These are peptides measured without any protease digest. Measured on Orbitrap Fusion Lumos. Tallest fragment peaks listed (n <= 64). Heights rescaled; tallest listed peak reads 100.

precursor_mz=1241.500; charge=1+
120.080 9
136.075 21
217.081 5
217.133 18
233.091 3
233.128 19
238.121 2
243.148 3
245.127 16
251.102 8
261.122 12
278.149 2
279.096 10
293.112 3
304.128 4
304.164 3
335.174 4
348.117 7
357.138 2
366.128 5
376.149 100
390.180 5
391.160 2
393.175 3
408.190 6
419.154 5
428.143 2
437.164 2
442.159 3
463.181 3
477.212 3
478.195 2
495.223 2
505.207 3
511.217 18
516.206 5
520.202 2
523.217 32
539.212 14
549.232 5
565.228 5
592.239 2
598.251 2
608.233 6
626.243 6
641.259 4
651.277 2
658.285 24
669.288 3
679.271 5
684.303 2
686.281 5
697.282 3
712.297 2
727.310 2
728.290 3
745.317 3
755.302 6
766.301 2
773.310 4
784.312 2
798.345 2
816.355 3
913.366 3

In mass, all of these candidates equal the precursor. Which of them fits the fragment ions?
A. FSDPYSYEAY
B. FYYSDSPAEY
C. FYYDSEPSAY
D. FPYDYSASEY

D, namely FPYDYSASEY. b and y ions with a match: 1 for A, 0 for B, 0 for C and 5 for D.

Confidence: firm, 99%
Annotated peaks: [(245.127, "b2"), (408.190, "b3"), (523.217, "b4"), (686.281, "b5"), (773.310, "b6"), (293.112, "y2-H2O"), (755.302, "b6-H2O"), (913.366, "b8-H2O"), (217.133, "a2"), (495.223, "a4"), (658.285, "a5"), (745.317, "a6"), (348.117, "int(DYS-H2O)"), (366.128, "int(DYS)"), (376.149, "int(PYD)"), (437.164, "int(DYSA)"), (442.159, "int(YDY)"), (539.212, "int(PYDY)"), (626.243, "int(PYDYS)"), (697.282, "int(PYDYSA)"), (120.080, "imm F"), (136.075, "imm Y")]